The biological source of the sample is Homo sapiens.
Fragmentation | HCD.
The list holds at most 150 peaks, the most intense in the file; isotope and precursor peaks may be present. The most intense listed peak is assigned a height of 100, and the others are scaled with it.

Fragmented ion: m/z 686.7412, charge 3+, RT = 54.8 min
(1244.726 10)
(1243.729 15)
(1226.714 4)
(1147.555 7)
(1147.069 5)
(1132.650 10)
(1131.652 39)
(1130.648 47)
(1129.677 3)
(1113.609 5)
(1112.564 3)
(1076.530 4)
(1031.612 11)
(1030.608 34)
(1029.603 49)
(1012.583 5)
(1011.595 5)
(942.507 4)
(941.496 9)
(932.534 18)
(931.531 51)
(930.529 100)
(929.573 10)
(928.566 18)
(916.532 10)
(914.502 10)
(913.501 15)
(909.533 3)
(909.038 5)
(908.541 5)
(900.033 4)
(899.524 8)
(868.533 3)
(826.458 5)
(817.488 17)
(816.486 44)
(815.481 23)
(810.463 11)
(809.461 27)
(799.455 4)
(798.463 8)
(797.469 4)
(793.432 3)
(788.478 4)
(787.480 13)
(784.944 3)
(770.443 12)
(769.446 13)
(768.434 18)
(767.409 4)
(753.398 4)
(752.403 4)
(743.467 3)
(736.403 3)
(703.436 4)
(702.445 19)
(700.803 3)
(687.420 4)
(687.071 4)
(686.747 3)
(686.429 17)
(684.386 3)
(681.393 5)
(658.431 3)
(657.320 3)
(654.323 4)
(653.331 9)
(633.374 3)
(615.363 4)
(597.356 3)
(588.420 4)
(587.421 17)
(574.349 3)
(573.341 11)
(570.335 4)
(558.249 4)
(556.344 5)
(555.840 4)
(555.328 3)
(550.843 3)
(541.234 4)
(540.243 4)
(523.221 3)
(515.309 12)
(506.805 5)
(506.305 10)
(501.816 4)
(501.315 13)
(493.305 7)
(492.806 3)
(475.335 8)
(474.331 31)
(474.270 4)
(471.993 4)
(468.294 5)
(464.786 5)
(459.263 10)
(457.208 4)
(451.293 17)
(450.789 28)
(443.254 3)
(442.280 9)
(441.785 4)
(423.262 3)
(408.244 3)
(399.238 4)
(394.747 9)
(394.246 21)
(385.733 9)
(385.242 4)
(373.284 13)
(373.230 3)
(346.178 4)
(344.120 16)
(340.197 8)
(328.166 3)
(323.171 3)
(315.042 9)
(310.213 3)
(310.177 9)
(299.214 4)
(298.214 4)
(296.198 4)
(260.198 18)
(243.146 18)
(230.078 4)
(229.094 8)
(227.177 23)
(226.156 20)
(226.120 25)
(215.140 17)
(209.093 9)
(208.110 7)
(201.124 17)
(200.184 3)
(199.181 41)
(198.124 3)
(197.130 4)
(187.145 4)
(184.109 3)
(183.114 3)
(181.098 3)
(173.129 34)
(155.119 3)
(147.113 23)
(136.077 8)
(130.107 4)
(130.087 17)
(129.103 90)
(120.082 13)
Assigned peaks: 147.113 [y1 +K], 260.198 [y2 +L], 373.284 [y3 +L], 187.145 [y3++], 474.331 [y4 +T], 587.421 [y5 +I], 702.445 [y6 +D], 816.486 [y7 +N], 930.529 [y8 +N], 1130.648 [y10 +TV], 1243.729 [y11 +L], 908.541 [y16++], 243.146 [b2 +KN], 340.197 [b3 +P], 468.294 [b4 +K], 615.363 [b5 +F], 815.481 [b7 +SI], 408.244 [b7++], 928.566 [b8 +L], 464.786 [b8++], 515.309 [b9++ +T], 736.403 [b13++], 129.103 [y1-H2O], 130.087 [y1-NH3], 799.455 [y7-NH3], 913.501 [y8-NH3], 1226.714 [y11-NH3], 899.524 [y16-H2O++], 226.120 [b2-NH3], 323.171 [b3-NH3], 597.356 [b5-H2O], 684.386 [b6-H2O], 797.469 [b7-H2O], 399.238 [b7-H2O++], 1011.595 [b9-H2O], 1012.583 [b9-NH3], 506.305 [b9-H2O++], 555.840 [b10-H2O++], 1029.603 [precursor++], 173.129 [int(SI-CO)], 183.114 [int(SI-H2O)], 197.130 [int(LT-H2O)], 199.181 [int(IL-CO)], 201.124 [int(SI)], 215.140 [int(LT)], 226.156 [int(PK)], 227.177 [int(IL)], 229.094 [int(NN)], 230.078 [int(ND)], 344.120 [int(NND)], 443.254 [int(DITL)], 457.208 [int(NNDI)], 573.341 [int(PKFSI)], 686.429 [int(PKFSIL)], 120.082 [immonium F], 130.107 [y1-H2O isotope], 200.184 [int(IL-CO) isotope], 475.335 [y4 isotope], 506.805 [b9-H2O++ isotope], 556.344 [b10-H2O++ isotope], 574.349 [int(PKFSI) isotope], 588.420 [y5 isotope], 817.488 [y7 isotope], 900.033 [y16-H2O++ isotope], 909.038 [y16++ isotope], 909.533 [y16++ 2nd isotope], 914.502 [y8-NH3 isotope], 929.573 [b8 isotope], 931.531 [y8 isotope], 932.534 [y8 2nd isotope], 1131.652 [y10 isotope], 1132.650 [y10 2nd isotope], 1244.726 [y11 isotope]
Best hit: KNPKFSILTVNNDITLLK, 0.99
Elemental formula: C94H160N24O27; Mass error: +6.5 ppm; Backbone bonds with an ion: 15 of 17